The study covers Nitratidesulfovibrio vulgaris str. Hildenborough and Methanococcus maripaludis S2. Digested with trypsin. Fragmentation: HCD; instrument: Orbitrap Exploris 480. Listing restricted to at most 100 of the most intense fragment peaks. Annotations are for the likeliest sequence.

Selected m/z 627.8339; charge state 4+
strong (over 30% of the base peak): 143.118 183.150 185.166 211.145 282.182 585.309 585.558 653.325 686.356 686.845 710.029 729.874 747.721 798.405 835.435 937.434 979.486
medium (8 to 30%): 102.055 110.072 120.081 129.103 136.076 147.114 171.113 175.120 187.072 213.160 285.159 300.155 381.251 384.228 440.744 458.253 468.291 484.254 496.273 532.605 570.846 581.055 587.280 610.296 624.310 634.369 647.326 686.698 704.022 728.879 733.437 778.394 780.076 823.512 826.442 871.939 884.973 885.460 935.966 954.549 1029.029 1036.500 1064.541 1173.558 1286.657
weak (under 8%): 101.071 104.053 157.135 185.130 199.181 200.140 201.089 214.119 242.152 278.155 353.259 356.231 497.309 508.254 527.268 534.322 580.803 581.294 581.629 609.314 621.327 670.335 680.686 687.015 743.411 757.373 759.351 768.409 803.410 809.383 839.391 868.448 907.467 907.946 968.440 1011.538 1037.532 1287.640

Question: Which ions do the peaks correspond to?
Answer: 175.12 (y1), 458.25 (y8++), 581.29 (y10++), 686.36 (y12++), 729.87 (y13++), 798.41 (y14++), 532.61 (y14+++), 871.94 (y15++), 581.63 (y15+++), 907.47 (y16++), 935.97 (y17++), 624.31 (y17+++), 979.49 (y18++), 653.33 (y18+++), 1029.03 (y19++), 1064.54 (y20++), 710.03 (y20+++), 747.72 (y21+++), 780.08 (y22+++), 585.31 (y22++++), 171.11 (b2), 381.25 (b4), 143.12 (a2), 353.26 (a4), 157.14 (int. LA-CO), 183.15 (int. PL-CO), 185.13 (int. LA), 201.09 (int. EA), 211.15 (int. PL), 282.18 (int. PLA), 102.06 (E immonium), 104.05 (M immonium), 110.07 (H immonium), 120.08 (F immonium), 585.56 (y22++++ isotope)

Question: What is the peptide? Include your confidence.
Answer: AVPLAVSGAFHSPLMDEAARELAR
How sure: 99%